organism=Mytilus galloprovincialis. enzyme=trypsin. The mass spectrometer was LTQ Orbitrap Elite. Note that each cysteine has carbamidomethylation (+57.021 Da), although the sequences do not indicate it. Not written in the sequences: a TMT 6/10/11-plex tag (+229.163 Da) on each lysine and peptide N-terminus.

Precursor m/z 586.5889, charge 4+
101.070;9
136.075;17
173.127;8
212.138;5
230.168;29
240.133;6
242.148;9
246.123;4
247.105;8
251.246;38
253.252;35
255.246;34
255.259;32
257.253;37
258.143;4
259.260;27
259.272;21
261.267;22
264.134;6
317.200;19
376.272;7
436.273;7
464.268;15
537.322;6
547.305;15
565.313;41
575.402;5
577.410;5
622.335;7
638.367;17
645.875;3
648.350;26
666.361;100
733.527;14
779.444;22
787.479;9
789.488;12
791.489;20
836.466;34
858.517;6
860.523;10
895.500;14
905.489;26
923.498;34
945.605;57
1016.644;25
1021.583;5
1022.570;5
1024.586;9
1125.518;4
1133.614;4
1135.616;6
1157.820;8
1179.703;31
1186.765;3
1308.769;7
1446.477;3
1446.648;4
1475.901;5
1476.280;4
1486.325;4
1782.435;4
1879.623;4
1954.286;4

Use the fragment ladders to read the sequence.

Precursor record: m/z 586.5889 | charge 4+ | neutral mass 2342.326 Da.

y fragments, read from the C-terminus, starting with one water and one proton (19.018):
y1 376.272: +357.254 = K(+229.16)
y2 733.527: +357.255 = K(+229.16)
y4 945.605: +212.078 = a gap consistent with D + P
y5 1016.644: +71.039 = A
y6 1179.703: +163.059 = Y
Going from the last y ion to the whole peptide (MH+): 1163.63 = residues not identified by this step

Reading from the N-terminal end, the b series starts at a proton (1.007):
b1 317.200: +316.193 = S with the terminal +229.16
b2 464.268: +147.068 = F
b3 565.313: +101.045 = T
b4 666.361: +101.048 = T
b5 779.444: +113.083 = L/I
b6 836.466: +57.022 = G
b7 923.498: +87.032 = S

b 923.498 plus y 1179.703 differs from the neutral mass plus two protons by 241.14 = a gap consistent with L/I + Q

The steps fix SFTTLGS<241.14>YA<212.078>KK, where a mass stands for residues that they leave open. Any L could be I.

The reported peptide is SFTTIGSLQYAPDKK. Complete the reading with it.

- LQ: calculated 241.143, observed 241.14
- PD: calculated 212.080, observed 212.078
Peptide mass: 2342.345 Da (calculated).

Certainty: 0.99
Fragment assignments:
376.272 y1
733.527 y2
945.605 y4
1016.644 y5
1179.703 y6
317.200 b1
464.268 b2
565.313 b3
666.361 b4
779.444 b5
836.466 b6
923.498 b7
645.875 y7-NH3^2+
547.305 b3-H2O
648.350 b4-H2O
905.489 b7-H2O
436.273 a2
537.322 a3
638.367 a4
895.500 a7
240.133 internal-IGS-H2O
242.148 internal-LQ
258.143 internal-IGS
101.070 immonium Q
136.075 immonium Y
230.168 intact tag